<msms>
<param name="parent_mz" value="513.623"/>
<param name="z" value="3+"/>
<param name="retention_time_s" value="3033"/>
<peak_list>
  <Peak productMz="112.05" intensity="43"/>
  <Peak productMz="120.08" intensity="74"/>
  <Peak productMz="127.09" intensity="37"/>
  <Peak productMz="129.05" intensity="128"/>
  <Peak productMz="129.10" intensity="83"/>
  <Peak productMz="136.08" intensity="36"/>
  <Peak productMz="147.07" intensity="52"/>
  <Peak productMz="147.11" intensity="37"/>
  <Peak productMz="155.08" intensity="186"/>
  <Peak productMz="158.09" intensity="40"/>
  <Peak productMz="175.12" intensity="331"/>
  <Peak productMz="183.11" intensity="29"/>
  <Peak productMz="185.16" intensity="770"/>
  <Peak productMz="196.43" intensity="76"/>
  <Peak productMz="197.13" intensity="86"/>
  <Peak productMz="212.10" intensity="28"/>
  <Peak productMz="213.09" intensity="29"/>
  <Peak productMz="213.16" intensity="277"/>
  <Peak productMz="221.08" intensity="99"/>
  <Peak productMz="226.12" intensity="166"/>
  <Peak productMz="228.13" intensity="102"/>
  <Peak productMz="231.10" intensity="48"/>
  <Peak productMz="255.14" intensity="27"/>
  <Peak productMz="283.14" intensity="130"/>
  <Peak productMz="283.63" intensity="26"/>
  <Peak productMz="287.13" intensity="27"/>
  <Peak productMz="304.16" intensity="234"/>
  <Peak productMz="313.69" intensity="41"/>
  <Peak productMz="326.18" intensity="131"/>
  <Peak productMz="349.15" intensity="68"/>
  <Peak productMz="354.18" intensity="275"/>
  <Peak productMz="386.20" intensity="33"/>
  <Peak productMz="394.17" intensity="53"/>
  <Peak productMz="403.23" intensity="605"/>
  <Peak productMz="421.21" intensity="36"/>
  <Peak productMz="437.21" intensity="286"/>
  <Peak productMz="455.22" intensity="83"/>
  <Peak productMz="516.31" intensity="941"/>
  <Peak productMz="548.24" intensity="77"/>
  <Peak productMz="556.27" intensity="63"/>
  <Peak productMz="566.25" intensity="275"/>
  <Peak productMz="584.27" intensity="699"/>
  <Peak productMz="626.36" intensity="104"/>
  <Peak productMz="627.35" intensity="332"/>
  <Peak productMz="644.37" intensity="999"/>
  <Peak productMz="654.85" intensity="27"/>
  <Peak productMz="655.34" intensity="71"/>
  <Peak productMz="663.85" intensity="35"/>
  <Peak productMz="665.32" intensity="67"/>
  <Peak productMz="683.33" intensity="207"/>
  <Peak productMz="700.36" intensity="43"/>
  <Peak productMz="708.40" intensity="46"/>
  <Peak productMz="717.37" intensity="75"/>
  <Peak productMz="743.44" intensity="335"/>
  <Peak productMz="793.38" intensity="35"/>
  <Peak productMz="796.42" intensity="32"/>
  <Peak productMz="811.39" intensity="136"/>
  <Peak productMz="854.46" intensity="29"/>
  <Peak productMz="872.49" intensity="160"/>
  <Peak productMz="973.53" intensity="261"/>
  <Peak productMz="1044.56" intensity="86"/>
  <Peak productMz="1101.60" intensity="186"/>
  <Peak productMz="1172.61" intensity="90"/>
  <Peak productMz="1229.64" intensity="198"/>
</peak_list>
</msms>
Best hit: LVPGAGATEVQLVER
Estimated confidence: 99%
Chemical formula: C67H115N19O22; Theoretical neutral mass: 1537.8464 Da; Share of listed intensity explained: 70%; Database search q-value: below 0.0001; Neutral mass: 1537.847 Da; Order not shown by the fragments: L1-V2, G4-A5
Explained peaks: 175.12 = y1; 304.16 = y2; 403.23 = y3; 516.31 = y4; 644.37 = y5; 743.44 = y6; 872.49 = y7; 973.53 = y8; 1044.56 = y9; 1101.60 = y10; 1229.64 = y12; 663.85 = y13^2; 213.16 = b2; 796.42 = b9; 158.09 = y1-NH3; 287.13 = y2-NH3; 386.20 = y3-NH3; 626.36 = y5-H2O; 627.35 = y5-NH3; 313.69 = y5-H2O^2; 654.85 = y13-H2O^2; 655.34 = y13-NH3^2; 185.16 = a2; 127.09 = int. PG-CO; 155.08 = int. PG; 197.13 = int. VP; 213.09 = int. TE-H2O; 226.12 = int. PGA; 228.13 = int. VQ; 231.10 = int. TE; 283.14 = int. PGAG; 354.18 = int. PGAGA; 455.22 = int. PGAGAT

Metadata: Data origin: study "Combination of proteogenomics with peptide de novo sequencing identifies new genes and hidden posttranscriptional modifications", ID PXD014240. Sample species: Sordaria macrospora. The sample: strain: R19027 (wild type); genotype: wild type; genome: PRJNA391581; material: mycelium; time: 7 days; medium: BMM liquid medium; method: trypsin digestion, pH 8. Proteins were subjected to digestion with trypsin.